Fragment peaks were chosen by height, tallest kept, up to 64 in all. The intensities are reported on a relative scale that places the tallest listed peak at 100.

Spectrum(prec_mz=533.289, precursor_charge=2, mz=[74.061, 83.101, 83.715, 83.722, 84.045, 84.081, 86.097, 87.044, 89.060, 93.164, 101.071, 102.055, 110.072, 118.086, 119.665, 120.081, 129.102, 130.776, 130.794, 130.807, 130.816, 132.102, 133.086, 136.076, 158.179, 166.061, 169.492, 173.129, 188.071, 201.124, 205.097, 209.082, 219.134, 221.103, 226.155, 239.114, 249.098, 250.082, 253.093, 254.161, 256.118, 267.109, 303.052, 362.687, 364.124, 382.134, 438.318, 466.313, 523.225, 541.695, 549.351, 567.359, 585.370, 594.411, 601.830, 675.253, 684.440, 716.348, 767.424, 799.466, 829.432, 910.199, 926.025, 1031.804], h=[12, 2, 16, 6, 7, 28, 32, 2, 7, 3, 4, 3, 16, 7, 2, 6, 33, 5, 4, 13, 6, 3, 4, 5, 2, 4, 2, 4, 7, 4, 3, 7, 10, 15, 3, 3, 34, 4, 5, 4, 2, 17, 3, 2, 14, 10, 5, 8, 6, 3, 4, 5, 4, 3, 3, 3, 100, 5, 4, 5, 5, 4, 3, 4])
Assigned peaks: y1 +V at 118.086 | y2 +T at 219.134 | y6 at 684.440 | y7 +D at 799.466 | b2 +EH at 267.109 | b3 +D at 382.134 | y2-H2O at 201.124 | b2-H2O at 249.098 | b3-H2O at 364.124 | b6-H2O at 716.348 | b7-H2O at 829.432 | a1 at 102.055 | a2 at 239.114 | HD internal at 253.093 | PR internal at 254.161 | PRVI internal at 466.313 | PRVIT internal at 567.359 | Imm-T at 74.061 | Imm-E-H2O at 84.045 | Imm-L/I at 86.097 | Imm-H at 110.072
Interpretation: EHDPRVITV
Probability correct: 99%
Calculated mass: 1064.5615 Da; Bonds covered: 4 of 8; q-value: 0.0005; Species: Homo sapiens; Neutral mass: 1064.563 Da; Order not fixed by the main ion series: E1-H2, P4-I7

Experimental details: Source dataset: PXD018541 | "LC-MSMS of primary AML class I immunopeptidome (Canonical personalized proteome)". Organism(s): Homo sapiens. Recorded for this sample: material: leukemic blasts; clinical group: acute myeloid leukemia; extract: MHC class I peptides. Note that the peptides were measured with no protease digestion. The peptides were measured on Q Exactive HF.